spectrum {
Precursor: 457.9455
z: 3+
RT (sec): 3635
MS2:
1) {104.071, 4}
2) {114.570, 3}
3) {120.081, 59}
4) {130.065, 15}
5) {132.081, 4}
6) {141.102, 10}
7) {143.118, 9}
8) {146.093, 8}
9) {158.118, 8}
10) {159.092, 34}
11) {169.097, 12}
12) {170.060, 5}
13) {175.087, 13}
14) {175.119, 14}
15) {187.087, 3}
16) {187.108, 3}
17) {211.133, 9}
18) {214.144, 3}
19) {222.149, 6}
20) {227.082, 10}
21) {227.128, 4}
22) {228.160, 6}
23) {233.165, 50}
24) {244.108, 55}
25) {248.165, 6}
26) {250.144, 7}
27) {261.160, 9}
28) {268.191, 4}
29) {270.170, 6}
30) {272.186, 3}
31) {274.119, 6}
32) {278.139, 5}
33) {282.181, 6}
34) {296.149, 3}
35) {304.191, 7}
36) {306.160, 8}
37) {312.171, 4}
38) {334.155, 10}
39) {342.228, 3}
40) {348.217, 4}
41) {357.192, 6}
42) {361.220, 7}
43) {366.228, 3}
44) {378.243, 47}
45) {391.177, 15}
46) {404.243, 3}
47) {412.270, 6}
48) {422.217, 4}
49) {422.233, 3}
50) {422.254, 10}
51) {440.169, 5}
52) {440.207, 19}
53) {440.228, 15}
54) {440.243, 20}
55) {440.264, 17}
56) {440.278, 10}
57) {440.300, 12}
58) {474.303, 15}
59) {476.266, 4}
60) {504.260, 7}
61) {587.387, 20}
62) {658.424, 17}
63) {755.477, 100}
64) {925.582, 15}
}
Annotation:
| m/z | ion |
|---|---|
| 755.477 | y6 |
| 120.081 | imm(F) |
| 244.108 | internal WG |
| 233.165 | a2 |
| 378.243 | y6++ |
| 159.092 | imm(W) |
| 587.387 | y4 |
| 658.424 | y5 |
| 391.177 | internal FWG |
| 474.303 | y3 |
| 925.582 | y8 |
| 175.119 | y1 |
| 169.097 | internal PA |
| 334.155 | internal FW |
| 141.102 | internal PA-CO |
| 261.160 | b2 |
| 306.160 | internal FW-CO |
| 504.260 | b4 |
| 361.220 | y2 |
| 282.181 | internal IPA |
| 357.192 | internal WGI |
| 476.266 | a4 |
Candidates, best first:
1. IFWGIPALLK(cm)R, medium
Neutral mass: 1370.815 Da

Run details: Recorded for this sample: material: painting ground layer (canvas). Proteins were subjected to digestion with trypsin. Spectra were acquired by HCD fragmentation; the instrument was Q Exactive HF.